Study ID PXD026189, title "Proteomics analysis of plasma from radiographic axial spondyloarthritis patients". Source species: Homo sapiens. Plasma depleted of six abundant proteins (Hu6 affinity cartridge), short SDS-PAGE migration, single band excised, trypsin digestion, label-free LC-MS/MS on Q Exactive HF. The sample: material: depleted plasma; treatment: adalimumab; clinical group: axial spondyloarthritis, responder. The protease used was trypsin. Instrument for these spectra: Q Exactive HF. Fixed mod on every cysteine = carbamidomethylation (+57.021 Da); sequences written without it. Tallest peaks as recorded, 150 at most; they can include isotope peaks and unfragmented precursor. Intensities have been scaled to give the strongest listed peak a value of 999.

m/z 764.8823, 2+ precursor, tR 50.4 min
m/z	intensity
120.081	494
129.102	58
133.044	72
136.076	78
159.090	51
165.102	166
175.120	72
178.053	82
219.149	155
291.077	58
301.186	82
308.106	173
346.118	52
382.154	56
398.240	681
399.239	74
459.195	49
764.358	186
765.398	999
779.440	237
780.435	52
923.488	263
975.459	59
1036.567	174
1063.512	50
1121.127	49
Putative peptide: FCGQLGSPLGNPPGK (0.90)
Mods: only the fixed ones
Elemental formula: C67H105N19O20S
Theoretical neutral mass: 1527.7504 Da
Mass error: -0.2 ppm
Backbone bonds with an ion: 6 of 14
From protein: Complement C1r subcomponent (C1R, P00736)
Observed mass: 1527.750 Da
Order not shown by the fragments: F1-C2, G3-Q4, G6-S7, P8-N11, P13-K15
Fragment assignments: 398.240 is y_4, 120.081 is imm(F), 923.488 is y_10, 779.440 is y_8, 1036.567 is y_11, 308.106 is b_2, 301.186 is y_3, 399.239 is y_4 isotope, 133.044 is imm(C(cam)), 129.102 is y_1-H2O, 346.118 is internal-CGQ